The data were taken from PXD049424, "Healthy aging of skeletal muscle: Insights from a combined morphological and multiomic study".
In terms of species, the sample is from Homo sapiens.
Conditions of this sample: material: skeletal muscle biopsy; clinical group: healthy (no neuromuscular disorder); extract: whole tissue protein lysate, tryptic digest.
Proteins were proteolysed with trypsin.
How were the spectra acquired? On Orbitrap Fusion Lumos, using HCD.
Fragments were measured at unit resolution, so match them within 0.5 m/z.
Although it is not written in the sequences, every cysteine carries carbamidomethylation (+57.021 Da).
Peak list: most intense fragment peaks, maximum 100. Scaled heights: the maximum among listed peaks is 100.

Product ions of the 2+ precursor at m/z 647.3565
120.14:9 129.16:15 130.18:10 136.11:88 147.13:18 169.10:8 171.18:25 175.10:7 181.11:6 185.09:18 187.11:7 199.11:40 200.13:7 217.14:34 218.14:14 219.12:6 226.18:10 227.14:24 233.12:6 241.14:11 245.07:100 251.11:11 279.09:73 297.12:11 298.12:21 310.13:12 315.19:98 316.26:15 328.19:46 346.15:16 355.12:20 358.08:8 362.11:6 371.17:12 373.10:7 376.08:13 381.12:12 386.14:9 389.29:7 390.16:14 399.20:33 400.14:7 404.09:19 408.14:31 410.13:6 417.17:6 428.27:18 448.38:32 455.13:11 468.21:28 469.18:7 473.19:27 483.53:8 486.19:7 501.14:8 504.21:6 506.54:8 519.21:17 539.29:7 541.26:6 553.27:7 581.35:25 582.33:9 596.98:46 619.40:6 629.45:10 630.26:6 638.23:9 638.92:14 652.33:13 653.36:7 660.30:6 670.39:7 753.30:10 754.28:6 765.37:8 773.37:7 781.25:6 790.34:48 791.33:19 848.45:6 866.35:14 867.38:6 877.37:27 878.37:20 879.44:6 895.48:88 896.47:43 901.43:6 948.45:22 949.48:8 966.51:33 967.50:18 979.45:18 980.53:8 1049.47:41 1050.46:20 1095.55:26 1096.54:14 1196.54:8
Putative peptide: TPEAPQEIIPAK, 0.99
Error: +0.6 ppm; Share of listed intensity explained: 43%; Bonds covered: 10 of 11; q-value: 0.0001; Protein match: Isoform 12 of Titin (TTN, Q8WZ42-12); Location: 12015-12026; Observed mass: 1292.698 Da; Residues the ladder does not order: P5-Q6
Peaks accounted for: 129.16 is y1-H2O; 147.13 is y1; 171.18 is a2; 181.11 is b2-H2O; 199.11 is b2; 218.14 is y2; 297.12 is y3-H2O; 298.12 is y3-NH3; 310.13 is b3-H2O; 315.19 is y3; 328.19 is b3; 371.17 is a4; 381.12 is b4-H2O; 399.20 is b4; 400.14 is b4 isotope; 428.27 is y4; 448.38 is y8++; 468.21 is a5; 541.26 is y5; 596.98 is y11++; 638.23 is p-H2O++; 670.39 is y6; 753.30 is b7; 754.28 is b7 isotope; 848.45 is b8-H2O; 866.35 is b8; 867.38 is b8 isotope; 895.48 is y8; 896.47 is y8 isotope; 966.51 is y9; 967.50 is y9 isotope; 979.45 is b9; 980.53 is b9 isotope; 1095.55 is y10; 1096.54 is y10 isotope